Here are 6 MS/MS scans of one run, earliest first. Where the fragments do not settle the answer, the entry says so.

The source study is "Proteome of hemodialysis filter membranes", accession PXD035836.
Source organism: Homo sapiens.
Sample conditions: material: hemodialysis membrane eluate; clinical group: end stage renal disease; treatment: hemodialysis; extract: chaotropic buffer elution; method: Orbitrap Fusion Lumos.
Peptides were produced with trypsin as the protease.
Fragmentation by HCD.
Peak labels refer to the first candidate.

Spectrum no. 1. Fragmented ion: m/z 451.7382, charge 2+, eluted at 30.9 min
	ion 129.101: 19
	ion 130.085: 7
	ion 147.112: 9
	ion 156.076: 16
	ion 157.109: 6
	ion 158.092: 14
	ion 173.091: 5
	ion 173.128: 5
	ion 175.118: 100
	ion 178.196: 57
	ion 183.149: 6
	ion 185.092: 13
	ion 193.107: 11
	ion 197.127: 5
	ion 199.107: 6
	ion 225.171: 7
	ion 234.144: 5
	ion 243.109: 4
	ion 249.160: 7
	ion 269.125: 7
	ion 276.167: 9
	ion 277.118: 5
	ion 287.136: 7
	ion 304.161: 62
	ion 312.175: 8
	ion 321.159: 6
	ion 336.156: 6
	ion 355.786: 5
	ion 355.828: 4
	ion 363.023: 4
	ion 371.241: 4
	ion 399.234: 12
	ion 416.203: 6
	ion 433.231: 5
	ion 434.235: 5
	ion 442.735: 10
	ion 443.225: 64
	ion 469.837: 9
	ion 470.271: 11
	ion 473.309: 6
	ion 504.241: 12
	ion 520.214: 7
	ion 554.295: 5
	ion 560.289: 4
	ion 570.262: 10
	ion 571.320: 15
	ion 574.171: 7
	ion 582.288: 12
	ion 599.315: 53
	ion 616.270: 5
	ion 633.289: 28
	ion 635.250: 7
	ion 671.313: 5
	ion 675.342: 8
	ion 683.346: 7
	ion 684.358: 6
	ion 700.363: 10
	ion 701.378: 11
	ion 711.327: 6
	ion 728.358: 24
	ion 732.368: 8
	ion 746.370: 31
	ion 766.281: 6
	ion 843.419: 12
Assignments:
y1 175.12
y2 304.16
y4 504.24
y5 633.29
y6 746.37
b3 399.23
b4 470.27
b5 599.32
b6 728.36
y1-H2O 157.11
y1-NH3 158.09
y2-NH3 287.14
b5-NH3 582.29
b6-NH3 711.33
a3 371.24
a5 571.32
a6 700.36
p-H2O^2 442.74
p-NH3^2 443.23
First choice: RLEAEER, 0.95
Modifications: none
Order not fixed by the main ion series: none

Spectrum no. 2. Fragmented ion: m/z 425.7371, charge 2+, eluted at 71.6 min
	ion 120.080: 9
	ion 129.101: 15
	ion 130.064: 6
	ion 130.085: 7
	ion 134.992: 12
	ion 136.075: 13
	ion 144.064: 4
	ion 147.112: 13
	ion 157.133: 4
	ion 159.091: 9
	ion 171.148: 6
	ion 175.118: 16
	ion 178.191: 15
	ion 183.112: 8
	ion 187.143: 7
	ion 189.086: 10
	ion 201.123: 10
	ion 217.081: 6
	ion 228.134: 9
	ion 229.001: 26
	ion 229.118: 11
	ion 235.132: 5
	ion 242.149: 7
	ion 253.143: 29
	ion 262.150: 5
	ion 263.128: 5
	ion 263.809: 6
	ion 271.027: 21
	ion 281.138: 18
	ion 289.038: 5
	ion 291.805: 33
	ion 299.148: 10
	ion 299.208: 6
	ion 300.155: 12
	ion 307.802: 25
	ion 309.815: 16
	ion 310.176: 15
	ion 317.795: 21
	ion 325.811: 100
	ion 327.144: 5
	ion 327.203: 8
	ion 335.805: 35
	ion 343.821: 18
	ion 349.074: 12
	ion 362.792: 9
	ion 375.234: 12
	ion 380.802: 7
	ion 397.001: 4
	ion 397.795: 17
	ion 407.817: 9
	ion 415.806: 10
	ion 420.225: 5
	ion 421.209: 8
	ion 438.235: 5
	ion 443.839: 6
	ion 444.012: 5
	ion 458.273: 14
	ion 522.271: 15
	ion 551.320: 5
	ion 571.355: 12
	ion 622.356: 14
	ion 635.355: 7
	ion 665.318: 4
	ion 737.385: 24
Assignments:
y1 147.11
y2 310.18
y3 438.24
y4 551.32
y6 737.39
b3 300.16
y1-H2O 129.10
y1-NH3 130.09
y3-H2O 420.23
y3-NH3 421.21
Y immonium 136.08
First choice: LGEIQYK, 0.80

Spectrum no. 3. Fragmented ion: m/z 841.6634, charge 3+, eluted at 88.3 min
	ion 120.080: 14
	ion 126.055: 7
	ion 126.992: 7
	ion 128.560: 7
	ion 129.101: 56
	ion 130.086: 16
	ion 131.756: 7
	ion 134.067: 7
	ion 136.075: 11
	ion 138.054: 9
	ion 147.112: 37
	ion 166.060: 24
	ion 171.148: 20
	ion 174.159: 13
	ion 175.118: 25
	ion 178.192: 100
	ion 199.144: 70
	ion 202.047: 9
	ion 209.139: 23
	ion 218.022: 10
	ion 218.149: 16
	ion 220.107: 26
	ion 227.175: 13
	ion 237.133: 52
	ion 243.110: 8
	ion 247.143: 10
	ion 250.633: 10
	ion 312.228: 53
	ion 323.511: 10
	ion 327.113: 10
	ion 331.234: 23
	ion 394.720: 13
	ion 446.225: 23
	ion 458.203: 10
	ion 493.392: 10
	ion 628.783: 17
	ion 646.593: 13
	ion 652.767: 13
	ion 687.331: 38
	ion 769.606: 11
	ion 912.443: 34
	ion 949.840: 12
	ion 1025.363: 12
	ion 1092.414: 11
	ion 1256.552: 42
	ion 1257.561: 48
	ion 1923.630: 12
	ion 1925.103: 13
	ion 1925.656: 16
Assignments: none made
First choice: none found

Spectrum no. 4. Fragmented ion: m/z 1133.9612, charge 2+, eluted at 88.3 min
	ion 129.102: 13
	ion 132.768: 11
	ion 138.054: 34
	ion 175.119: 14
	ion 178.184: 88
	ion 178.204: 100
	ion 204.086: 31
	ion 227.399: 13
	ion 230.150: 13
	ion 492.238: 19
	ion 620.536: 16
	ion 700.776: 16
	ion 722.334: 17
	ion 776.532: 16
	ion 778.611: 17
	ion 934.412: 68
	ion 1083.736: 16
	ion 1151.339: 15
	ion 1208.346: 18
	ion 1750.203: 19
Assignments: none made
First choice: none found

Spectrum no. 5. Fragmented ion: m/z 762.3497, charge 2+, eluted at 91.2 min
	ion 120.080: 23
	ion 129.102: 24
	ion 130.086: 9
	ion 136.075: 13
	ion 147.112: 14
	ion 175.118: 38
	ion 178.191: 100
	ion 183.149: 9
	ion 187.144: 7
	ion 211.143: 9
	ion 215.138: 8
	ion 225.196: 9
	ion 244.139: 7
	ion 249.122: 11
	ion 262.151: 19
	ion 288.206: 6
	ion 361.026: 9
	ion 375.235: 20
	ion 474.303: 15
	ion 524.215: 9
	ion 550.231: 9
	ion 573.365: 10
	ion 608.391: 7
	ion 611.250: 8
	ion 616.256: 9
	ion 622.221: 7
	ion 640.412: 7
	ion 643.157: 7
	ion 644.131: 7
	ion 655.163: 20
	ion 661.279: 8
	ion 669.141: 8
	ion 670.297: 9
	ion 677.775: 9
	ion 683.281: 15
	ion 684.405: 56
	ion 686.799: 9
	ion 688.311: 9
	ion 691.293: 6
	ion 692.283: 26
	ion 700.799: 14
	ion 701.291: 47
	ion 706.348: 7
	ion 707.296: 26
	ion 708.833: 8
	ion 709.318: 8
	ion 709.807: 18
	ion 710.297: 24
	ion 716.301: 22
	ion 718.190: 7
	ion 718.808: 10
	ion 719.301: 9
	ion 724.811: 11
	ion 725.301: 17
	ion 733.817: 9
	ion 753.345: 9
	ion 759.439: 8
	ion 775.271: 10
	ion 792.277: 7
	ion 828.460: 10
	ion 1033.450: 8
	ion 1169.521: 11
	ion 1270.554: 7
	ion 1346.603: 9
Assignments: none made
First choice: none found

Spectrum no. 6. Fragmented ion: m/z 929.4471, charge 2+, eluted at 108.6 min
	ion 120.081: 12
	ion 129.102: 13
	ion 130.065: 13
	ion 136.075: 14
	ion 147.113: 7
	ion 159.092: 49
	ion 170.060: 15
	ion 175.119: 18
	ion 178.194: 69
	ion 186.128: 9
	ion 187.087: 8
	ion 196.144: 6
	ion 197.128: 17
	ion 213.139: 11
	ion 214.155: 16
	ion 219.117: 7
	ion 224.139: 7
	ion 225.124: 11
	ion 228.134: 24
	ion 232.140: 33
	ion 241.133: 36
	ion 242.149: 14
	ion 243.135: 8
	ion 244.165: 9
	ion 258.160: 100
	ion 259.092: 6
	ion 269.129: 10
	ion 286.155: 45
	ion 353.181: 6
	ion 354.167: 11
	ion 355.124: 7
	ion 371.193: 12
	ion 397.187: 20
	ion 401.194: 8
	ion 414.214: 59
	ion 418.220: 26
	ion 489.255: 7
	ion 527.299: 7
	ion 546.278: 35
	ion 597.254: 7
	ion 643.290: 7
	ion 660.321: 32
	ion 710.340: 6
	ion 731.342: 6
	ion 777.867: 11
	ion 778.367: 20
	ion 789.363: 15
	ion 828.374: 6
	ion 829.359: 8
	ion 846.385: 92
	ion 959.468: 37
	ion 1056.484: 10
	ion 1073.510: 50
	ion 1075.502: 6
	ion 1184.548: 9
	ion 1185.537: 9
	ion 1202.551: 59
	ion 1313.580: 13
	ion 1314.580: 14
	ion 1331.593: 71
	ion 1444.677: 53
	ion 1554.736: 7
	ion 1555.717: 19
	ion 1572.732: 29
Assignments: none made
First choice: no confident match